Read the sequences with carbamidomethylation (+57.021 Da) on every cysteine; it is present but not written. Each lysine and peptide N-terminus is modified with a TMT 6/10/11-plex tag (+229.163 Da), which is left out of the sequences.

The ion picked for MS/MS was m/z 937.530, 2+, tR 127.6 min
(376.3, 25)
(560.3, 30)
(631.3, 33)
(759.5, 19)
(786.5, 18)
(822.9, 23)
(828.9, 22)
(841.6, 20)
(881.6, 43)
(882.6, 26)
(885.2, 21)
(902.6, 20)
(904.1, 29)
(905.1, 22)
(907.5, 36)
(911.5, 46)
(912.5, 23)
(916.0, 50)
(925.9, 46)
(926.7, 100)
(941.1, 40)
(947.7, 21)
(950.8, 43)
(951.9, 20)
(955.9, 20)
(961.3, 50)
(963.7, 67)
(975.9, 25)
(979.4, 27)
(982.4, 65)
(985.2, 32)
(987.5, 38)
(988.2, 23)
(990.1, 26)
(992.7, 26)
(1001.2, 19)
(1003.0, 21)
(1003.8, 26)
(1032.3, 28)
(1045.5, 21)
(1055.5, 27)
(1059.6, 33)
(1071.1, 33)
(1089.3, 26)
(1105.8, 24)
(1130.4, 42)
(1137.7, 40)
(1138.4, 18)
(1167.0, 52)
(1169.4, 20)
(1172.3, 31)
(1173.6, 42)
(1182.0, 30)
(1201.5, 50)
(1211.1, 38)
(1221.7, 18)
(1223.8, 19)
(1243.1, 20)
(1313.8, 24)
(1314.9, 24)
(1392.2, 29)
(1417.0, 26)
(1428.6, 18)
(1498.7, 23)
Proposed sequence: SENAGAQGWLAALK (more likely than not, 65%)
Matched peaks: 376.3 (y1); 987.5 (y7); 1428.6 (y12); 1130.4 (b9); 1498.7 (b13); 560.3 (y3 or b3); 631.3 (b4 or y4)

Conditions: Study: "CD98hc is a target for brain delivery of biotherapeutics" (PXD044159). Source organism: Homo sapiens. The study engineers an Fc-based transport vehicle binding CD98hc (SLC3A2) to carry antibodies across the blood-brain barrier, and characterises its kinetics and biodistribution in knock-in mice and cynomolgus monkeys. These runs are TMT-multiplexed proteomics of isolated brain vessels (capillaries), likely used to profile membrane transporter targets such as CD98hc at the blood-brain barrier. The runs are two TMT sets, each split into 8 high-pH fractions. The enzyme used for digestion was trypsin. Note that the data were acquired on Orbitrap Fusion with CID fragmentation. Fragment tolerance: 0.5 m/z.